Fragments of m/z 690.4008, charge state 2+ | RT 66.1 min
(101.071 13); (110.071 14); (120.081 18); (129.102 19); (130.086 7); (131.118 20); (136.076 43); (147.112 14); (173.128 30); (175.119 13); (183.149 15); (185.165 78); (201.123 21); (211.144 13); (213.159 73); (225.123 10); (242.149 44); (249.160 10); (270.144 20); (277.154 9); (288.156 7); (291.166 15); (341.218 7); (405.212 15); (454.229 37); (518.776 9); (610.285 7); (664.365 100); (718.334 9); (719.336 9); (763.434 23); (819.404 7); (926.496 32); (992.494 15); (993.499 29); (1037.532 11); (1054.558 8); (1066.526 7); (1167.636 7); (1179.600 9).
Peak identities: y(1)+ +K at 147.11 | y(3)+ +GS at 291.17 | y(4)+ +Y at 454.23 | y(6)+ +PI at 664.37 | y(7)+ +V at 763.43 | y(8)+ +Y at 926.50 | y(9)+ +Q at 1054.56 | y(10)+ +L at 1167.64 | b(2)+ +LV at 213.16 | y(1)-H2O+ at 129.10 | y(1)-NH3+ at 130.09 | y(9)-NH3+ at 1037.53 | y(9)-H2O++ at 518.78 | a(2)+ at 185.17 | int(PI-CO) at 183.15 | int(PI) at 211.14 | int(LQ) at 242.15 | int(IY-CO) at 249.16 | int(IY) at 277.15 | int(VLQ) at 341.22 | int(LQY) at 405.21 | Q immonium at 101.07 | Y immonium at 136.08
Call: LVLQYVPIYGSK (secure, 99%)
Modified residues: none; Chemical formula: C67H106N14O17; Bond coverage: 8 of 11; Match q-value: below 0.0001; Protein: GEO11443p1 (UQCR-6.4, Q500Y7); Residues: 41-52; Protein's organism: Drosophila melanogaster; Observed mass: 1378.787 Da; Order not shown by the fragments: L1-V2, P7-I8, G10-S11

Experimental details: Source species: Drosophila melanogaster. The proteins had been digested by trypsin. Instrument and fragmentation method: Q Exactive, HCD.